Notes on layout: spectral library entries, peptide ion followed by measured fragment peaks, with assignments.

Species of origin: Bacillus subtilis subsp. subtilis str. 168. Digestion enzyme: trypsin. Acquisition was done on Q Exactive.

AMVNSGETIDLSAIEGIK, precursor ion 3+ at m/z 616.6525
102.055|14 (imm E), 110.072|14
116.071|12, 120.081|32
127.087|29, 129.103|28 (y1-H2O+)
130.086|19 (y1-NH3+), 136.076|56
143.118|12, 147.113|40 (y1+)
157.134|12, 169.133|13
173.128|14, 175.090|33 (a2+)
175.118|25, 187.144|12
199.181|37, 201.124|47
203.086|39 (b2+), 227.176|16
229.119|21, 232.140|19
262.057|13, 317.220|25 (y3+)
335.109|17, 361.184|12
446.263|20 (y4+), 529.344|45
559.342|18 (y5+), 561.299|30
630.387|23 (y6+), 708.368|22 (y14-NH3++)
717.417|47 (y7+), 822.412|66
830.505|12 (y8+), 945.521|44 (y9+)
1128.643|14, 1172.674|15
1188.679|75, 1232.710|100
Confidence: 99%